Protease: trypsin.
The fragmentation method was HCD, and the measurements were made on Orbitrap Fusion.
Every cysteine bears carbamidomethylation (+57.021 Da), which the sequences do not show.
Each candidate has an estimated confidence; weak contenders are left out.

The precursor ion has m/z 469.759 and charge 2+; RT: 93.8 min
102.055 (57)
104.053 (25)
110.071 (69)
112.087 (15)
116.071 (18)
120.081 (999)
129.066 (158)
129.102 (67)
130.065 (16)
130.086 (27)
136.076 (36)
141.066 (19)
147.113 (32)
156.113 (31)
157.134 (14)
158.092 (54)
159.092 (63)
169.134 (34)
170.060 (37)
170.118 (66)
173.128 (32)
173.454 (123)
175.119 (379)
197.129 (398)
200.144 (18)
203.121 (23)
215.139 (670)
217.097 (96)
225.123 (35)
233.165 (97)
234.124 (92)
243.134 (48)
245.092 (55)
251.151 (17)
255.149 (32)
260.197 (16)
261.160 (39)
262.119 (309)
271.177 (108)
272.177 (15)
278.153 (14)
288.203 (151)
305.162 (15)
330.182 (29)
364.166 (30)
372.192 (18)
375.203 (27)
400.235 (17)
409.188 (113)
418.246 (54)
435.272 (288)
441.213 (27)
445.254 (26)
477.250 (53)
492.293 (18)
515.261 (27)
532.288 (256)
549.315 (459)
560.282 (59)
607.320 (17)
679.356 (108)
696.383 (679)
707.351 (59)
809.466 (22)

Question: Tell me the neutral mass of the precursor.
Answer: 937.503 Da, the result of (m/z minus 1.00728) times 2.

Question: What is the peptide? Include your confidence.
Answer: EIFNFIR (prob. 0.99)

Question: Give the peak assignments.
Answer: 120.081 [imm F] | 696.383 [y(5)] | 215.139 [a(2)] | 549.315 [y(4)] | 175.119 [y(1)] | 262.119 [internal-FN] | 435.272 [y(3)] | 532.288 [y(4)-NH3] | 288.203 [y(2)] | 409.188 [internal-FNF] | 271.177 [y(2)-NH3] | 679.356 [y(5)-NH3] | 233.165 [internal-IF-CO] | 234.124 [internal-FN-CO] | 102.055 [a(1)] | 418.246 [y(3)-NH3] | 158.092 [y(1)-NH3] | 243.134 [b(2)] | 261.160 [internal-IF] | 225.123 [b(2)-H2O] | 375.203 [internal-IFN] | 809.466 [y(6)] | 372.192 [b(3)-H2O] | 112.087 [imm R-NH3]

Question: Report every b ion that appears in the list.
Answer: b2.

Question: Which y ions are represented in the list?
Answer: y1, y2, y3, y4, y5 and y6.